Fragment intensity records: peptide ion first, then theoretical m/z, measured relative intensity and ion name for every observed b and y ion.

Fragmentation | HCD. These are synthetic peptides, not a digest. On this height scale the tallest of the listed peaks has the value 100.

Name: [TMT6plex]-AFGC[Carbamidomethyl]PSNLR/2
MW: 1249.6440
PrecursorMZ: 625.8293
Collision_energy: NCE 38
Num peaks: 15
175.119 100 y1
288.203 13 y2
301.207 44 b1
402.246 5 y3
448.276 16 b2
489.278 3 y4
505.297 18 b3
586.331 18 y5
665.328 63 b4
746.361 4 y6
803.383 16 y7
849.413 9 b6
950.451 29 y8
963.456 21 b7
1076.540 14 b8

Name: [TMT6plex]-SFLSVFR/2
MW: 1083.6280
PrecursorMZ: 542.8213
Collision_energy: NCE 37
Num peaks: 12
175.119 90 y1
317.202 19 b1
322.187 7 y2
421.256 4 y3
464.271 26 b2
508.288 11 y4
577.355 35 b3
621.372 11 y5
664.387 100 b4
763.455 57 b5
768.440 21 y6
910.524 24 b6

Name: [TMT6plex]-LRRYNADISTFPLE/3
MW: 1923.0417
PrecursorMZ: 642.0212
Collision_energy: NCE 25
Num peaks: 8
148.060 10 y1
261.145 3 y2
358.197 35 y3
505.266 2 y4
559.817 6 b7 2+
710.399 10 b10 2+
783.933 100 b11 2+
889.002 13 b13 2+

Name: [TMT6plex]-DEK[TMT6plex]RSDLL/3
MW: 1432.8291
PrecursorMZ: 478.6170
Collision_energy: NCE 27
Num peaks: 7
132.102 29 y1
245.186 7 y2
345.197 57 b1
416.252 21 b3 2+
474.240 43 b2
480.806 93 y6 2+
545.327 100 y7 2+

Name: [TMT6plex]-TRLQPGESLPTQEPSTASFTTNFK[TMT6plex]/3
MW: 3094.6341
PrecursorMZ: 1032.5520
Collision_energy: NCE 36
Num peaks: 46
244.163 1 b2 2+
331.218 4 b1
364.734 6 b4 2+
376.276 64 y1
413.261 2 b5 2+
420.245 1 y5 2+
441.772 4 b6 2+
487.319 10 b2
506.293 32 b7 2+
523.344 56 y2
549.809 66 b8 2+
600.403 8 b3
606.351 67 b9 2+
637.387 60 y3
654.877 19 b10 2+
705.401 31 b11 2+
715.380 15 y11 2+
728.462 45 b4
738.435 74 y4
769.430 60 b12 2+
833.952 100 b13 2+
839.482 92 y5
882.478 10 b14 2+
925.994 12 b15 2+
942.981 5 y15 2+
976.518 11 b16 2+
986.551 59 y6
999.523 2 y16 2+
1011.578 36 b7
1012.036 5 b17 2+
1055.552 18 b18 2+
1073.583 88 y7
1098.610 38 b8
1144.620 44 y8
1179.611 2 b20 2+
1211.695 97 b9
1245.668 20 y9
1332.700 19 y10
1409.795 13 b11
1429.752 88 y11
1537.854 11 b12
1558.795 10 y12
1666.896 28 b13
1686.854 2 y13
1787.901 2 y14
1884.954 2 y15

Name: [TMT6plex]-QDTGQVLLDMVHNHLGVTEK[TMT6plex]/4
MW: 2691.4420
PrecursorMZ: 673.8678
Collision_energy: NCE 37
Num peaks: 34
358.229 4 b1
376.276 31 y1
473.256 13 b2
505.318 15 y2
506.803 4 y7 2+
563.825 5 y8 2+
574.303 18 b3
606.366 37 y3
631.325 24 b4
632.354 24 y9 2+
663.346 2 b16 3+
681.888 9 y10 2+
705.434 8 y4
747.408 13 y11 2+
759.383 100 b5
762.456 52 y5
783.911 3 b12 2+
804.922 26 y12 2+
840.932 5 b13 2+
858.452 57 b6
861.464 28 y13 2+
875.540 20 y6
909.462 8 b14 2+
918.006 16 y14 2+
967.540 5 y15 2+
971.536 16 b7
994.515 1 b16 2+
1012.599 13 y7
1084.620 2 b8
1110.604 1 y18 2+
1126.642 12 y8
1199.647 5 b9
1263.701 4 y9
1429.756 3 b11

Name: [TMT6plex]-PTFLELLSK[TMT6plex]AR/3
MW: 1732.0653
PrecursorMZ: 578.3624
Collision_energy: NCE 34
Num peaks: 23
175.119 27 y1
246.156 4 y2
302.211 2 y3 2+
345.727 8 y4 2+
402.269 6 y5 2+
428.271 5 b2
458.811 100 y6 2+
523.332 6 y7 2+
575.339 15 b3
579.874 6 y8 2+
603.414 3 y3
653.408 6 y9 2+
688.423 11 b4
690.446 10 y4
703.932 6 y10 2+
744.466 9 b9 2+
779.984 18 b10 2+
803.530 6 y5
817.466 38 b5
916.614 3 y6
930.550 10 b6
1043.634 1 b7
1045.657 3 y7